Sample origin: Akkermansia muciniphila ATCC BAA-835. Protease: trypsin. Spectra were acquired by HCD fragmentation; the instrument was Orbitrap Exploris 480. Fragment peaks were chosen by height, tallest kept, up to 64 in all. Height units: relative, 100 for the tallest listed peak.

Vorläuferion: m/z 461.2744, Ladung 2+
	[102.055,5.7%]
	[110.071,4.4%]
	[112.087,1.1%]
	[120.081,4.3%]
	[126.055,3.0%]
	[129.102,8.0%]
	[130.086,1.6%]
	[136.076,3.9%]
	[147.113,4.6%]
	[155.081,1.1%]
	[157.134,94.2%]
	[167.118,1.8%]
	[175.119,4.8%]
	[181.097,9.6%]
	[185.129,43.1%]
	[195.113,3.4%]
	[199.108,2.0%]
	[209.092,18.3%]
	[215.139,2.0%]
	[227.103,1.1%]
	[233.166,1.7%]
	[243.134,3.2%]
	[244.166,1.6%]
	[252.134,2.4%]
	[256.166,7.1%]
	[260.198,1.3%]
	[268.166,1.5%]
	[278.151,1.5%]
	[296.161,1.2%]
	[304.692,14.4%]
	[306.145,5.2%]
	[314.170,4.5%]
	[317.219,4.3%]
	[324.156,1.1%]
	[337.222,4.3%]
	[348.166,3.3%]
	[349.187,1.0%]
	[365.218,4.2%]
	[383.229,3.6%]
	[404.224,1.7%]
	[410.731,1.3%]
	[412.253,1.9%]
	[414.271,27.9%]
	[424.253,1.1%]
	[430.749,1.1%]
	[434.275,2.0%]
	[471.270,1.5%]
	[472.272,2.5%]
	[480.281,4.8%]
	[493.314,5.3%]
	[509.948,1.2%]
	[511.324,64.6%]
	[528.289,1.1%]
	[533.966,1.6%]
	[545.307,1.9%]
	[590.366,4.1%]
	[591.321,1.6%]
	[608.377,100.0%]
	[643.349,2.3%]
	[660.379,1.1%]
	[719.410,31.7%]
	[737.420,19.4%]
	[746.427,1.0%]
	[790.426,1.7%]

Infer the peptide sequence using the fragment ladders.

Precursor (2+) at m/z 461.2744: neutral mass 920.534 Da.

y ions read from the C-terminal end; the starting point is water plus a proton (19.018):
y1 147.113: +128.095 = K
y2 260.198: +113.085 = L/I
y3 317.219: +57.021 = G
y4 414.271: +97.052 = P
y5 511.324: +97.053 = P
y6 608.377: +97.053 = P
y7 737.420: +129.043 = E
Subtracting the last y ion from MH+: 184.12 = a gap consistent with A + L/I

b series, reading in from the N-terminus, initial value a proton (1.007):
b2 185.129: +184.122 = a gap consistent with A + L/I
b3 314.170: +129.041 = E

Partial sequence: [184.122 Da]EPPPGLK. Any L could be I.

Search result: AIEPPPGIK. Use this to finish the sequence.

AI accounts for the 184.122 gap (calc. 184.121).
The peptide's calculated mass is 920.533 Da.

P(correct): 99%
Marked peaks:
mz,ion
102.055,imm(E)
129.102,y1-H2O
130.086,y1-NH3
147.113,y1
155.081,internal PG
157.134,a2
167.118,b2-H2O
185.129,b2
195.113,internal PP
199.108,internal EP-CO
209.092,internal EP-H2O
215.139,internal IE-CO
227.103,internal EP
243.134,internal IE
252.134,internal PPG
256.166,y5(2+)
260.198,y2
268.166,internal PGI
296.161,b3-H2O
304.692,y6(2+)
306.145,internal EPP-H2O
314.170,b3
317.219,y3
324.156,internal EPP
349.187,internal PPPG
365.218,internal PPGI
414.271,y4
511.324,y5
608.377,y6
719.410,y7-H2O
737.420,y7